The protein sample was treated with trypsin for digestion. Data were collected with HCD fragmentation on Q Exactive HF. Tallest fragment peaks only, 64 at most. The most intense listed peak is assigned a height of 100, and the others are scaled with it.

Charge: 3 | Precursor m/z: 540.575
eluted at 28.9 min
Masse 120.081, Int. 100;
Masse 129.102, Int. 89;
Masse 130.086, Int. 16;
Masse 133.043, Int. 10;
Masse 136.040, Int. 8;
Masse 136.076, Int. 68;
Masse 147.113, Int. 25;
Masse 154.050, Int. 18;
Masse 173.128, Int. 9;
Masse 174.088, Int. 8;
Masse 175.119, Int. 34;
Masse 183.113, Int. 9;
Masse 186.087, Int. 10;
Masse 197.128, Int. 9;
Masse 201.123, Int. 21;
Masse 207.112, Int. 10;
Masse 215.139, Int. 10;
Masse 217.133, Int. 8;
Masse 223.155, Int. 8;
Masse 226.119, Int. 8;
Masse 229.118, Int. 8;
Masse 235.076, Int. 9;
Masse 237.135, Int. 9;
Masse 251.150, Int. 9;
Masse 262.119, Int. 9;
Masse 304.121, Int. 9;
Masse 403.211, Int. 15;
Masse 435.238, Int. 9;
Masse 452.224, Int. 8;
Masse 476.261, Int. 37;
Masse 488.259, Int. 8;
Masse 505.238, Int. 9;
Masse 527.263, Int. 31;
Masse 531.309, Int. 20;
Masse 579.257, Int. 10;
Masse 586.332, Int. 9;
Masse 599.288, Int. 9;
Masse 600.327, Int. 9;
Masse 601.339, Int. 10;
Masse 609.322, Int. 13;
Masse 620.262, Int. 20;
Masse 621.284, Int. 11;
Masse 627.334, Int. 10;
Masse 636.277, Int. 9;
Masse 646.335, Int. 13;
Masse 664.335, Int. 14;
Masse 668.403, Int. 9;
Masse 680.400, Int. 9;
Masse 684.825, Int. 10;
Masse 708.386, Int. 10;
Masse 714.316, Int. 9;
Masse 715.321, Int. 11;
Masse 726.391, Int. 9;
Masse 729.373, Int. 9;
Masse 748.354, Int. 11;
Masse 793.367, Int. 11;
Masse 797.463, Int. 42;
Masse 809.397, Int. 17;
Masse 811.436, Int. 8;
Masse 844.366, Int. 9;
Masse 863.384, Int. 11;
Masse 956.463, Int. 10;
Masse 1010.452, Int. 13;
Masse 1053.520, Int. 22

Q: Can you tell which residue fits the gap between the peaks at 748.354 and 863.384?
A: Peak-to-peak difference 115.030; matches aspartate (D), residue mass 115.027.

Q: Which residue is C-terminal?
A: Residue: arginine (R).

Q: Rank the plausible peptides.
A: NSFNFFDKDENSR
Confidence: near certain
Next best: none in contention

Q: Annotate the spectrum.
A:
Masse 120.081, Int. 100 imm F;
Masse 129.102, Int. 89 n/a;
Masse 130.086, Int. 16 n/a;
Masse 133.043, Int. 10 n/a;
Masse 136.040, Int. 8 n/a;
Masse 136.076, Int. 68 n/a;
Masse 147.113, Int. 25 n/a;
Masse 154.050, Int. 18 n/a;
Masse 173.128, Int. 9 n/a;
Masse 174.088, Int. 8 a(2);
Masse 175.119, Int. 34 y(1);
Masse 183.113, Int. 9 n/a;
Masse 186.087, Int. 10 n/a;
Masse 197.128, Int. 9 n/a;
Masse 201.123, Int. 21 n/a;
Masse 207.112, Int. 10 n/a;
Masse 215.139, Int. 10 n/a;
Masse 217.133, Int. 8 n/a;
Masse 223.155, Int. 8 n/a;
Masse 226.119, Int. 8 n/a;
Masse 229.118, Int. 8 n/a;
Masse 235.076, Int. 9 n/a;
Masse 237.135, Int. 9 n/a;
Masse 251.150, Int. 9 n/a;
Masse 262.119, Int. 9 n/a;
Masse 304.121, Int. 9 n/a;
Masse 403.211, Int. 15 n/a;
Masse 435.238, Int. 9 n/a;
Masse 452.224, Int. 8 n/a;
Masse 476.261, Int. 37 n/a;
Masse 488.259, Int. 8 n/a;
Masse 505.238, Int. 9 y(4);
Masse 527.263, Int. 31 n/a;
Masse 531.309, Int. 20 n/a;
Masse 579.257, Int. 10 y(9)++;
Masse 586.332, Int. 9 n/a;
Masse 599.288, Int. 9 n/a;
Masse 600.327, Int. 9 n/a;
Masse 601.339, Int. 10 n/a;
Masse 609.322, Int. 13 n/a;
Masse 620.262, Int. 20 y(5);
Masse 621.284, Int. 11 n/a;
Masse 627.334, Int. 10 n/a;
Masse 636.277, Int. 9 y(10)++;
Masse 646.335, Int. 13 n/a;
Masse 664.335, Int. 14 n/a;
Masse 668.403, Int. 9 n/a;
Masse 680.400, Int. 9 n/a;
Masse 684.825, Int. 10 n/a;
Masse 708.386, Int. 10 n/a;
Masse 714.316, Int. 9 n/a;
Masse 715.321, Int. 11 n/a;
Masse 726.391, Int. 9 n/a;
Masse 729.373, Int. 9 n/a;
Masse 748.354, Int. 11 y(6);
Masse 793.367, Int. 11 n/a;
Masse 797.463, Int. 42 n/a;
Masse 809.397, Int. 17 n/a;
Masse 811.436, Int. 8 n/a;
Masse 844.366, Int. 9 n/a;
Masse 863.384, Int. 11 y(7);
Masse 956.463, Int. 10 n/a;
Masse 1010.452, Int. 13 y(8);
Masse 1053.520, Int. 22 n/a